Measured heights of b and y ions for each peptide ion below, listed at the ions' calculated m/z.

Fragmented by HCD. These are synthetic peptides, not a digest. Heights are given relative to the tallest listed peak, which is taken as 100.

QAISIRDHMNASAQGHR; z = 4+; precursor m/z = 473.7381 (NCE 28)
156.59 (5%) "y2^2+"
175.12 (31%) "y1"
185.10 (4%) "y3^2+"
200.10 (10%) "b2"
249.13 (4%) "y4^2+"
284.65 (8%) "y5^2+"
312.18 (15%) "y2"
328.17 (13%) "y6^2+"
369.20 (100%) "y3"
420.71 (9%) "y8^2+"
460.55 (4%) "y12^3+"
486.23 (5%) "y9^2+"
497.26 (60%) "y4"
527.26 (31%) "y14^3+"
527.59 (20%) "b15^3+"
554.76 (11%) "y10^2+"
564.95 (26%) "y15^3+"
568.30 (51%) "y5"
588.63 (11%) "y16^3+"
619.31 (9%) "b11^2+"
655.33 (44%) "y6"
698.34 (19%) "b13^2+"
726.36 (15%) "y7"
790.38 (10%) "y14^2+"
790.88 (5%) "b15^2+"
840.41 (13%) "y8"

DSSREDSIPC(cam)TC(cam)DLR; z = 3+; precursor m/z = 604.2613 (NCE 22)
175.12 (1%) "y1"
203.07 (1%) "b2"
288.20 (8%) "y2"
332.66 (1%) "y5^2+"
389.15 (3%) "b7^2+"
403.23 (1%) "y3"
445.70 (3%) "b8^2+"
446.20 (1%) "b4"
461.20 (100%) "y7^2+"
494.22 (1%) "b9^2+"
517.74 (1%) "y8^2+"
563.26 (2%) "y4"
575.24 (1%) "b5"
664.31 (5%) "y5"
690.27 (1%) "b6"
777.30 (20%) "b7"
804.86 (1%) "y13^2+"
824.34 (4%) "y6"
848.37 (1%) "y14^2+"
890.39 (39%) "b8"
921.39 (31%) "y7"
1147.47 (1%) "b10"

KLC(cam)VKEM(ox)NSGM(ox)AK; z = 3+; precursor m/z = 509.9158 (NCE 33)
147.11 (31%) "y1"
218.15 (19%) "y2"
242.19 (9%) "b2"
365.19 (3%) "y3"
379.72 (5%) "b6^2+"
385.66 (2%) "y7^2+"
402.22 (7%) "b3"
422.21 (15%) "y4"
453.23 (5%) "b7^2+"
501.29 (12%) "b4"
509.24 (26%) "y5"
510.25 (100%) "b8^2+"
514.23 (20%) "y9^2+"
553.77 (2%) "b9^2+"
563.77 (16%) "y10^2+"
582.28 (4%) "b10^2+"
623.28 (17%) "y6"
629.38 (5%) "b5"
643.78 (64%) "y11^2+"
655.80 (3%) "b11^2+"
691.32 (6%) "b12^2+"
700.32 (48%) "y12^2+"
758.42 (3%) "b6"
770.32 (6%) "y7"
899.36 (12%) "y8"
1027.45 (8%) "y9"
1126.52 (3%) "y10"